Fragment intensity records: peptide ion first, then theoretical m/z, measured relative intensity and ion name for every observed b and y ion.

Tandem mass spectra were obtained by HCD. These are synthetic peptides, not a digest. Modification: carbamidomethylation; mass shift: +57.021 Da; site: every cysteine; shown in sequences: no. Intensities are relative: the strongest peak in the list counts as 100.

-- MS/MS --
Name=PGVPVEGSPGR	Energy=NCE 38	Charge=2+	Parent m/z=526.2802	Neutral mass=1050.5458
M/Z, RelativeIntensity (%), label
155.0815, 95, b2
175.1190, 9, y1
254.1499, 22, b3
329.1932, 6, y3
351.2027, 3, b4
399.7089, 22, y8^2+
416.2252, 3, y4
449.2431, 1, y9^2+
473.2467, 27, y5
602.2892, 41, y6
701.3577, 19, y7
798.4105, 100, y8
897.4789, 1, y9
954.5003, 9, y10

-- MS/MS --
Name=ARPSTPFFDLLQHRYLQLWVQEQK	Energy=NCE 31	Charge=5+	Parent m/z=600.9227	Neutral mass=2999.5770
M/Z, RelativeIntensity (%), label
147.1128, 18, y1
228.1455, 12, b2
275.1714, 16, y2
305.6690, 15, b6^2+
404.2140, 12, y3
412.2303, 18, b4
513.2780, 100, b5
532.2725, 48, y4
556.2986, 4, b14^3+
610.6530, 8, b15^3+
623.3350, 10, b11^2+
631.3409, 60, y5
648.3477, 8, b16^3+
661.3705, 6, y15^3+
691.0339, 58, b17^3+
699.7128, 11, y16^3+
728.7286, 30, b18^3+
745.9094, 7, y11^2+
748.7357, 39, y17^3+
757.3992, 15, b7
797.7585, 22, y18^3+
814.4388, 9, y12^2+
817.4203, 22, y6
830.1094, 26, y19^3+
878.4681, 14, y13^2+
930.5043, 9, y7
935.0101, 13, y14^2+
1019.4945, 6, b9
1049.0657, 8, y16^2+
1122.5999, 8, y17^2+

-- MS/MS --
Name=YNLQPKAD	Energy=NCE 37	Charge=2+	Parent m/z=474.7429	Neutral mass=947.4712
M/Z, RelativeIntensity (%), label
134.0448, 6, y1
205.0819, 3, y2
215.6185, 1, y4^2+
278.1135, 67, b2
333.1768, 33, y3
391.1976, 14, b3
408.2242, 12, b7^2+
430.2296, 100, y4
558.2882, 2, y5
671.3723, 2, y6
785.4152, 2, y7

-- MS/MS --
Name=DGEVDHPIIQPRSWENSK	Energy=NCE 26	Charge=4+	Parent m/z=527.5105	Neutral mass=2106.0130
M/Z, RelativeIntensity (%), label
147.1128, 2, y1
173.0557, 13, b2
234.1448, 1, y2
302.0983, 12, b3
348.1878, 1, y3
401.1667, 1, b4
485.5965, 10, y12^3+
502.2514, 11, y8^2+
531.2828, 18, y13^3+
566.2807, 6, y9^2+
569.6251, 41, y14^3+
602.6479, 100, y15^3+
622.8228, 7, y10^2+
645.6622, 55, y16^3+
653.2526, 1, b6
664.6693, 29, y17^3+
679.3647, 3, y11^2+
727.8912, 43, y12^2+
796.4206, 2, y13^2+
853.9341, 1, y14^2+
937.4450, 1, b16^2+
1003.4955, 1, y8

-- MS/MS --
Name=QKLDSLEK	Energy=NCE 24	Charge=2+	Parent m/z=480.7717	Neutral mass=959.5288
M/Z, RelativeIntensity (%), label
147.1128, 48, y1
276.1554, 20, y2
370.2449, 4, b3
416.7424, 8, y7^2+
476.2715, 38, y4
591.2985, 37, y5
704.3825, 100, y6
814.4305, 6, b7
832.4775, 5, y7

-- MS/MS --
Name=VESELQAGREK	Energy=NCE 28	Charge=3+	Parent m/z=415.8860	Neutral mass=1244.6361
M/Z, RelativeIntensity (%), label
147.1128, 13, y1
229.1183, 23, b2
401.2325, 15, y7^2+
465.7538, 8, y8^2+
489.2780, 17, y4
509.2698, 100, y9^2+
560.3151, 38, y5
573.7911, 79, y10^2+
686.3356, 5, b6
688.3737, 23, y6
801.4577, 11, y7

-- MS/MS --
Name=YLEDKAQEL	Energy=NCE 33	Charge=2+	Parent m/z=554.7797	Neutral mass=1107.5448
M/Z, RelativeIntensity (%), label
132.1019, 22, y1
261.1445, 6, y2
277.1547, 41, b2
389.2031, 7, y3
406.1973, 3, b3
460.2402, 4, y4
521.2242, 4, b4
588.3351, 13, y5
649.3192, 3, b5
703.3621, 32, y6
720.3563, 9, b6
832.4047, 100, y7
848.4149, 8, b7
945.4888, 33, y8
977.4575, 7, b8